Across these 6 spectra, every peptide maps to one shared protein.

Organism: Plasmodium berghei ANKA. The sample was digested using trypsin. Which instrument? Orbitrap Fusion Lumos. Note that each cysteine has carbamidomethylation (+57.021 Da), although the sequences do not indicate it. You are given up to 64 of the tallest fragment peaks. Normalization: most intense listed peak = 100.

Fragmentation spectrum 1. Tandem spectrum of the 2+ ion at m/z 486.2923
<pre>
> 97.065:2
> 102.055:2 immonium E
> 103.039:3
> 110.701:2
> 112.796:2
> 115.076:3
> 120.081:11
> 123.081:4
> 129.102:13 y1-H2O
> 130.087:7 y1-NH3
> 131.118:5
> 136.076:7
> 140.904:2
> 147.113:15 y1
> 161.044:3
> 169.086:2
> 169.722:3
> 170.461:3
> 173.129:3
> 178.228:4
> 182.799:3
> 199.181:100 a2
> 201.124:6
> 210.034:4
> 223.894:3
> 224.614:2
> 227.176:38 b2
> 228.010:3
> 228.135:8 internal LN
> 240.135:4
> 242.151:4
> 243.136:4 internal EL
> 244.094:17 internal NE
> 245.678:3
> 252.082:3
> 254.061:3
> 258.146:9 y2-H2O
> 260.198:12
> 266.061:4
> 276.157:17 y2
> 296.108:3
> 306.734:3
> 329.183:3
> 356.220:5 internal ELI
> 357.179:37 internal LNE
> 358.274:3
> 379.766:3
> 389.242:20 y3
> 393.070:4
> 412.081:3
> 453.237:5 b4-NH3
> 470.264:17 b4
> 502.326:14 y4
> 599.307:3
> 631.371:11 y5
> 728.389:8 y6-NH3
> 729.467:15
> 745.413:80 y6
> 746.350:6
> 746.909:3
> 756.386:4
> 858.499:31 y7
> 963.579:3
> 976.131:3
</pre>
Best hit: LLNELIEK (confidence 99%)

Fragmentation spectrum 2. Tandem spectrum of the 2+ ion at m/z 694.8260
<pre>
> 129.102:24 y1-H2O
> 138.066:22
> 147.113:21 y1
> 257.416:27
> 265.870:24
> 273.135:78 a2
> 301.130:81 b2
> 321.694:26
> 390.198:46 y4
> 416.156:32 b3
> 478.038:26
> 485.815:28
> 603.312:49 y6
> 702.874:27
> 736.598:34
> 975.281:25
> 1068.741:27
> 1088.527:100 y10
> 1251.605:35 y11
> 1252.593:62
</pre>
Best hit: HYDELQNVGGEK (confidence 99%)

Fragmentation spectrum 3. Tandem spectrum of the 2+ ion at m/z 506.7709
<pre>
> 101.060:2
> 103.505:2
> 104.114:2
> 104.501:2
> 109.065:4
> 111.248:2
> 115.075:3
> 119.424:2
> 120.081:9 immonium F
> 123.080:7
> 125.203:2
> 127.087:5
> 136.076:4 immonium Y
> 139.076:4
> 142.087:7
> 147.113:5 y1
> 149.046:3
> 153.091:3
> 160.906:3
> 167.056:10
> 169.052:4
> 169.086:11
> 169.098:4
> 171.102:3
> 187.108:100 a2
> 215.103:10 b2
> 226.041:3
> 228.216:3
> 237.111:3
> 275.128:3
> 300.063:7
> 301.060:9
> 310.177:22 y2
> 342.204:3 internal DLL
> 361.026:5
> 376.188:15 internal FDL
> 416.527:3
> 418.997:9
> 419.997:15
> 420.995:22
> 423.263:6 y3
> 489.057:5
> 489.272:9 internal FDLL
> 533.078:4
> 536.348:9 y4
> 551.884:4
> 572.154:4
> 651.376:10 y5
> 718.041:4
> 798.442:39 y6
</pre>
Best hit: DVFDLLYK (confidence 99%)

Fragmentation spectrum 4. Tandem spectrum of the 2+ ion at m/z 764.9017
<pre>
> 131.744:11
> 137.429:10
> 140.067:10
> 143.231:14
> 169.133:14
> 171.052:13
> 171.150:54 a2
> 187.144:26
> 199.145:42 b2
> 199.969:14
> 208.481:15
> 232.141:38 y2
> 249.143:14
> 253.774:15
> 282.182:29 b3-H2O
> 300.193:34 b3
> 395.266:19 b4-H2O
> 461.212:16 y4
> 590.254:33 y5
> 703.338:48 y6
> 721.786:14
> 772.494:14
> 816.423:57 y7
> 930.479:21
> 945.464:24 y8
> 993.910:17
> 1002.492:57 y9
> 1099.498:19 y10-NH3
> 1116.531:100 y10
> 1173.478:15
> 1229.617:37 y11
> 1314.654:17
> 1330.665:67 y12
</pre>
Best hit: VVTLNGELIENDGR (confidence 99%)

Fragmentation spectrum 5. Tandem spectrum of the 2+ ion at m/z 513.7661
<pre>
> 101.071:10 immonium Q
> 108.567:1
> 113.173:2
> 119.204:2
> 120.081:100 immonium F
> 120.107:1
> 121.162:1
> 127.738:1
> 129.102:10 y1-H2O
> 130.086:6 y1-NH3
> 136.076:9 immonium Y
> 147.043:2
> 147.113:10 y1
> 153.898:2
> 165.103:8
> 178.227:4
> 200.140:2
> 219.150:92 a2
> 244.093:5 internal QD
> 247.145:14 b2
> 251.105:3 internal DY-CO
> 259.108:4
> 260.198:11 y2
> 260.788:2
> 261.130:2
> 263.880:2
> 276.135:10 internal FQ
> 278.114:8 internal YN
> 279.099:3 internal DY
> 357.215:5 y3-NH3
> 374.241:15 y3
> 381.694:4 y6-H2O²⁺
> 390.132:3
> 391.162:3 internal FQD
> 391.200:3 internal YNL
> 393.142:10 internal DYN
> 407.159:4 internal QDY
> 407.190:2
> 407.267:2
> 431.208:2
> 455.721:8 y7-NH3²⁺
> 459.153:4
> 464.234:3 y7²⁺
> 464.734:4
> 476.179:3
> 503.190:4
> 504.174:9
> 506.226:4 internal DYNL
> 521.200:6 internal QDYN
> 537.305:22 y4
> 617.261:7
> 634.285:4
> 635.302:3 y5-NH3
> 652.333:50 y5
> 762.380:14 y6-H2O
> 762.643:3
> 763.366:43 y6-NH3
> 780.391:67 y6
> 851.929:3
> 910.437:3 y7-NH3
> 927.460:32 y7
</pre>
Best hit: VFQDYNLK (confidence 99%)

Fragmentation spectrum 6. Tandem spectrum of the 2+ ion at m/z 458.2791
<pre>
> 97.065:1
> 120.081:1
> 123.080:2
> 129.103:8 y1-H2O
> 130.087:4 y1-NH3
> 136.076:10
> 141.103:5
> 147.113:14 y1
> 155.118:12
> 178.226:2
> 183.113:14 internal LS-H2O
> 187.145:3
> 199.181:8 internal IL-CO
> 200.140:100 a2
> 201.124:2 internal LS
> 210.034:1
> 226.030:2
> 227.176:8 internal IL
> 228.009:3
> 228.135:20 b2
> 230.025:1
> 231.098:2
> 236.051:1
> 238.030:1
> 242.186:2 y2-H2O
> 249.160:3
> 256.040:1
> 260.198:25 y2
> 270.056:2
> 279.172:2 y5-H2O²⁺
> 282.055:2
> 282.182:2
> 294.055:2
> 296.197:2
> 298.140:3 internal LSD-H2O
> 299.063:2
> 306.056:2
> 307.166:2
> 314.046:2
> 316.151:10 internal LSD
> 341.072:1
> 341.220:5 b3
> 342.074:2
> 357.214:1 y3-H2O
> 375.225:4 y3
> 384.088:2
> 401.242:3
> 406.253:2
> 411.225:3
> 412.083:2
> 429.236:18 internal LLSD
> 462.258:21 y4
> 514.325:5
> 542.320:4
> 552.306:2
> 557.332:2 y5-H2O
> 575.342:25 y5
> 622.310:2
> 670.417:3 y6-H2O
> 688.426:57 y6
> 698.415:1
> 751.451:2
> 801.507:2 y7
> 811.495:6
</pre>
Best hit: NILLSDIK (confidence 98%)

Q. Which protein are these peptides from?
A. Structural maintenance of chromosomes protein (PBANKA_1108700, A0A509ALR5).

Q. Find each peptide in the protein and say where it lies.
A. DVFDLLYK (226-233), VVTLNGELIENDGR (760-773), NILLSDIK (832-839), LLNELIEK (891-898), HYDELQNVGGEK (920-931), VFQDYNLK (1239-1246).

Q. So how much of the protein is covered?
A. 4% coverage, from 58 of 1442 residues.